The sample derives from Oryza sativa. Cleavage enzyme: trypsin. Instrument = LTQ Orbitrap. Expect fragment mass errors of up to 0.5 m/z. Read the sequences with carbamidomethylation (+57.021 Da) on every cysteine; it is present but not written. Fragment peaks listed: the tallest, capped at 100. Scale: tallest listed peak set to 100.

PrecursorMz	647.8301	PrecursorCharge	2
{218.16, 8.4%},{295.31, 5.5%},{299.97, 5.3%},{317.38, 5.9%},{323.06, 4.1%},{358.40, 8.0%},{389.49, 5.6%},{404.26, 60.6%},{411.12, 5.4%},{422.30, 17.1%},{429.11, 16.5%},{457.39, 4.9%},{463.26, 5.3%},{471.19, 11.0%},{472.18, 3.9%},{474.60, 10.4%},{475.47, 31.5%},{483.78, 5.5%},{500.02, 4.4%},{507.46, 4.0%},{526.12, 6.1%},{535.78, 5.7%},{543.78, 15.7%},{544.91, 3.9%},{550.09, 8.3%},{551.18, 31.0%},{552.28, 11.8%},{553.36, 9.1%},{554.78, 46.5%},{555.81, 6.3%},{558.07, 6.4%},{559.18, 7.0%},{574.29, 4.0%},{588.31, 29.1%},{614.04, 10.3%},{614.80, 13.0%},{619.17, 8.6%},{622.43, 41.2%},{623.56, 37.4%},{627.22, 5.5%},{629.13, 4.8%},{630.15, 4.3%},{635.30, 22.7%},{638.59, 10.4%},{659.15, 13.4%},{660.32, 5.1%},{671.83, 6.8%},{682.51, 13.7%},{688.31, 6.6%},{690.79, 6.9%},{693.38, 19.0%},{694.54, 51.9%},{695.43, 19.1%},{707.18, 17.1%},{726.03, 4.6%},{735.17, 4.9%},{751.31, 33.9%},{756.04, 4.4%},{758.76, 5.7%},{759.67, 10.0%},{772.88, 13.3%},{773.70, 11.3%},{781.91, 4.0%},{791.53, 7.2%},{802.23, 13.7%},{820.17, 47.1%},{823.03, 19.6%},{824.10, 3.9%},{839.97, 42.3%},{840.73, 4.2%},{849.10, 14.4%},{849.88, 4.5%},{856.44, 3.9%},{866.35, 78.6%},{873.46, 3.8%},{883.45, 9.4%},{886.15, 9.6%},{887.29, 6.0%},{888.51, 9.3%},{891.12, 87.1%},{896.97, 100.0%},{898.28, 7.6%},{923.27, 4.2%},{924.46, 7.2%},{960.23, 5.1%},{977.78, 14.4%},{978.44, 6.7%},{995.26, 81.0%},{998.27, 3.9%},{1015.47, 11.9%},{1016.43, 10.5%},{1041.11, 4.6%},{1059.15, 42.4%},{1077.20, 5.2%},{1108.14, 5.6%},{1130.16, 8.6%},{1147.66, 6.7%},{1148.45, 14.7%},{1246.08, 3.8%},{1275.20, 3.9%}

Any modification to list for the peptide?
Modifications to report: none.

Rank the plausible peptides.
  ADIEDYLASVAK [confident, 99%]

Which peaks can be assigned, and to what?
218.16  y2+
404.26  y4+
475.47  y5+
588.31  y6+
751.31  y7+
866.35  y8+
995.26  y9+
554.78  y10++
429.11  b4+
707.18  b6+
820.17  b7+
891.12  b8+
1148.45  b11+
411.12  b4-H2O+
526.12  b5-H2O+
802.23  b7-H2O+
960.23  b9-H2O+
638.59  precursor-H2O++

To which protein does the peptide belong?
Acetyltransferase component of pyruvate dehydrogenase complex (P0644B06.24-2, Q0DFA4), residues 296 to 307 (shared; other genes: 3).

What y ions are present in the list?
y2, y4, y5, y6, y7, y8, y9 and y10.